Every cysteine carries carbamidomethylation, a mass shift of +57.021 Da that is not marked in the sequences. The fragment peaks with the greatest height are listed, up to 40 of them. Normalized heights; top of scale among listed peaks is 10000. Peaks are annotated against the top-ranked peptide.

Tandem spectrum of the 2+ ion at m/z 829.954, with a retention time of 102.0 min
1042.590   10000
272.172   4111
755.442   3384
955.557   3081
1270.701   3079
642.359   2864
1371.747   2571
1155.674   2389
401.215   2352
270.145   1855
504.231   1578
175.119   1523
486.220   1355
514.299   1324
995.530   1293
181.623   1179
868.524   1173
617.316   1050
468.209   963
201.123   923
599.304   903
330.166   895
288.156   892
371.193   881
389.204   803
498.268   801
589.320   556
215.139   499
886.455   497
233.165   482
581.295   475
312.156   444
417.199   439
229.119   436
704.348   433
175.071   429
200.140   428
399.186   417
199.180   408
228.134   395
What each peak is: y1 +R = 175.12; y2 +P = 272.17; y3 +E = 401.22; y4 +I = 514.30; y5 +Q = 642.36; y6 +L = 755.44; y7 +L = 868.52; y8 +S = 955.56; y9 +S = 1042.59; y10 +I = 1155.67; y11 +D = 1270.70; y12 +T = 1371.75; b2 +SS = 175.07; b3 +L = 288.16; b4 +T = 389.20; b5 +D = 504.23; b6 +I = 617.32; b7 +S = 704.35; b3-H2O = 270.15; b4-H2O = 371.19; b5-H2O = 486.22; b6-H2O = 599.30; b9-H2O = 886.46; a6 = 589.32; int(SL) = 201.12; int(LT) = 215.14; int(DI) = 229.12; int(LTD-H2O) = 312.16; int(LTD) = 330.17; int(SLTD) = 417.20
Top hit: SSLTDISSLLQIEPR (99%)
PTMs: none; Chemical formula: C71H123N19O26; Share of listed intensity explained: 89%; Bonds covered: 13 of 14; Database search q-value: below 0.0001; Observed mass: 1657.893 Da; Order not shown by the fragments: none

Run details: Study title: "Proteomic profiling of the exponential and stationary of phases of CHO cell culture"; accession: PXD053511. Sample origin: Cricetulus griseus. Experimental condition: strain: CHO-K1GS (non-antibody producing); material: cell pellet; medium: CD FortiCHO with 4 mM L-glutamine; treatment: cycloheximide before harvest; dose: 100 µg/ml for 5 min; time: 96 h (exponential phase). Digestion protease: trypsin. Instrument: Orbitrap Eclipse, HCD.